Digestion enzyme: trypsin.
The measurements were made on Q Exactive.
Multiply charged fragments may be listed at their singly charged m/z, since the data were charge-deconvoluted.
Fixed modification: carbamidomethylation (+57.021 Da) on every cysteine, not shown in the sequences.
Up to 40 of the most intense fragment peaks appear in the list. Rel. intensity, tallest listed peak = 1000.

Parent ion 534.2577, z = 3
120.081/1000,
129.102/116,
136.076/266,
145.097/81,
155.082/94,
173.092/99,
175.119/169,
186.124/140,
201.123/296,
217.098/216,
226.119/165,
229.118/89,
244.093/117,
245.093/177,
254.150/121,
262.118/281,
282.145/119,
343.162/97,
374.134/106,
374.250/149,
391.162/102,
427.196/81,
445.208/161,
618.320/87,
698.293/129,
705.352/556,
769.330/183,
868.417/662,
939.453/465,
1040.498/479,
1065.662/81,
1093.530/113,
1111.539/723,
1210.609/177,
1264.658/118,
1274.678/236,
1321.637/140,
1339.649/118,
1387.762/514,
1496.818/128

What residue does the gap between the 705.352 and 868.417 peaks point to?
The spacing comes out at 163.065. That corresponds to tyrosine (Y), residue mass 163.063.

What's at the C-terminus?
R = arginine.

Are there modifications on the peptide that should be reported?
Negative.

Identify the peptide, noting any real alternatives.
1. FNEVATAYSEDKAR (prob. 0.99)

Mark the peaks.
immonium F (120.081), y10+ (1111.539), y7+ (868.417), y6+ (705.352), y9+ (1040.498), y8+ (939.453), int. EV-CO (201.123), b2+ (262.118), immonium Y (136.076), y11+ (1210.609), b2-NH3+ (245.093), y1+ (175.119), y3+ (374.250), y12-H2O+ (1321.637), y12+ (1339.649), int. NE (244.093), y10-H2O+ (1093.530), b3-NH3+ (374.134), b3+ (391.162), int. AT (173.092), int. NEV (343.162), int. AT-H2O (155.082), int. EV (229.118), y5+ (618.320), int. AT-CO (145.097)

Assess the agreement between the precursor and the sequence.
Compared with the calculated m/z (534.2582), the error amounts to -1.0 ppm.

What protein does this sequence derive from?
Peptidyl-prolyl cis-trans isomerase (NEMVEDRAFT_v1g119994, A7SIW4), residues 41 to 54.

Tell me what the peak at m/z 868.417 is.
m/z 868.417 corresponds to y7+, i.e. the last 7 residues (YSEDKAR), charge 1+.